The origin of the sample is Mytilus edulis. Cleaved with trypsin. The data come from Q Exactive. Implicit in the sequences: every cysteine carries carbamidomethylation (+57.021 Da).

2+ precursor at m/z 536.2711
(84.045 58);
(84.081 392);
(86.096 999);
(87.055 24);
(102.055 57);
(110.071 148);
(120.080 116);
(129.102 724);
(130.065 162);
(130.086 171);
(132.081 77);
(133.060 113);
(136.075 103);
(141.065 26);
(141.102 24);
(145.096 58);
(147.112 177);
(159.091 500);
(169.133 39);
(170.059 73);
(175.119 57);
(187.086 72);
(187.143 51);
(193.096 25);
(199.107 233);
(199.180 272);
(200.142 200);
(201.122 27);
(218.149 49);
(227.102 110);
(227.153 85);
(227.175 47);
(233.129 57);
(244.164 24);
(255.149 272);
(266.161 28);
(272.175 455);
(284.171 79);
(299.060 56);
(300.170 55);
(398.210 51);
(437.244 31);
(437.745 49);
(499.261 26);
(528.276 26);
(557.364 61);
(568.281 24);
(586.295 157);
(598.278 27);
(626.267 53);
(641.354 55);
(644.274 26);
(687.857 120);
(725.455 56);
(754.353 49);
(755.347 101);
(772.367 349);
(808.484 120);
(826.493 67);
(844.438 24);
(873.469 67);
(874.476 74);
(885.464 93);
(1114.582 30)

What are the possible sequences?
WLWSTNHK (prob. 99%)

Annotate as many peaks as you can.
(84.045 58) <none>;
(84.081 392) <K-NH3 immonium>;
(86.096 999) <L/I immonium>;
(87.055 24) <N immonium>;
(102.055 57) <none>;
(110.071 148) <H immonium>;
(120.080 116) <none>;
(129.102 724) <y1-H2O>;
(130.065 162) <none>;
(130.086 171) <y1-NH3>;
(132.081 77) <none>;
(133.060 113) <none>;
(136.075 103) <none>;
(141.065 26) <none>;
(141.102 24) <none>;
(145.096 58) <none>;
(147.112 177) <y1>;
(159.091 500) <W immonium>;
(169.133 39) <none>;
(170.059 73) <none>;
(175.119 57) <none>;
(187.086 72) <none>;
(187.143 51) <none>;
(193.096 25) <none>;
(199.107 233) <none>;
(199.180 272) <none>;
(200.142 200) <none>;
(201.122 27) <none>;
(218.149 49) <none>;
(227.102 110) <none>;
(227.153 85) <none>;
(227.175 47) <none>;
(233.129 57) <none>;
(244.164 24) <none>;
(255.149 272) <none>;
(266.161 28) <y2-H2O>;
(272.175 455) <a2>;
(284.171 79) <y2>;
(299.060 56) <none>;
(300.170 55) <b2>;
(398.210 51) <y3>;
(437.244 31) <none>;
(437.745 49) <none>;
(499.261 26) <y4>;
(528.276 26) <none>;
(557.364 61) <none>;
(568.281 24) <y5-H2O>;
(586.295 157) <y5>;
(598.278 27) <none>;
(626.267 53) <none>;
(641.354 55) <none>;
(644.274 26) <none>;
(687.857 120) <none>;
(725.455 56) <none>;
(754.353 49) <y6-H2O>;
(755.347 101) <y6-NH3>;
(772.367 349) <y6>;
(808.484 120) <none>;
(826.493 67) <none>;
(844.438 24) <none>;
(873.469 67) <none>;
(874.476 74) <none>;
(885.464 93) <y7>;
(1114.582 30) <none>

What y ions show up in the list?
y1, y2, y3, y4, y5, y6 and y7.